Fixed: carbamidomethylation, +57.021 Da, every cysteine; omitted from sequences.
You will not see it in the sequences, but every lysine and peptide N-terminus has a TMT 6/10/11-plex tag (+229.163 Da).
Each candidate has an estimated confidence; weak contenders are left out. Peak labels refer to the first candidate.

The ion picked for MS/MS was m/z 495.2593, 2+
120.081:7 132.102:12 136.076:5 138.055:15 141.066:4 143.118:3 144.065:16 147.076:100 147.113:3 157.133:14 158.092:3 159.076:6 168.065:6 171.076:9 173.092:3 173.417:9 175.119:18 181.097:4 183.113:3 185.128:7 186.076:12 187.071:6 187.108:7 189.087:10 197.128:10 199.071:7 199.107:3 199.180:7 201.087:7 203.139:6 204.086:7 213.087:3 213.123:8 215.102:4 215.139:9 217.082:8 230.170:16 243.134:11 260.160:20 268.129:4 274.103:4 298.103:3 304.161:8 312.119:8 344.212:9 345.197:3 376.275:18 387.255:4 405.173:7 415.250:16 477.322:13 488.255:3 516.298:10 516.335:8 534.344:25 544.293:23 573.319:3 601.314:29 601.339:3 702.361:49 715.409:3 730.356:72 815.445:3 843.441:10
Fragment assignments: 147.076 y1 +Q | 260.160 y2 +L | 344.212 b2 +GG | 415.250 b3 +A | 544.293 b4 +E | 601.314 b5 +G | 730.356 b6 +E | 843.441 b7 +L | 243.134 y2-NH3 | 387.255 a3 | 516.298 a4 | 573.319 a5 | 702.361 a6 | 815.445 a7 | 230.170 cleaved tag
Best candidate: GGAEGELQ
Probability correct: 0.98
Other candidates: none close
Modified residues: only the fixed ones
Theoretical neutral mass: 988.5028 Da
Precursor error: +1.2 ppm
Matched intensity: 50%
Backbone bonds with an ion: 6 of 7
Observed mass: 988.504 Da
Peptide ends: one end was not made by the enzyme

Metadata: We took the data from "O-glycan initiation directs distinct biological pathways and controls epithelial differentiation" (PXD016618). Taxonomy: Homo sapiens. Experimental condition: run type: fraction series; strain: HaCaT; material: keratinocyte cell line; extract: Jacalin lectin enriched desialylated O-glycopeptides; method: TMT10plex, Orbitrap Fusion, HCD/ETD; mixed conditions: wild type, GALNT1 knockout, GALNT2 knockout, GALNT3 knockout (three clones each); fraction: high pH wash. The proteins had been digested by trypsin.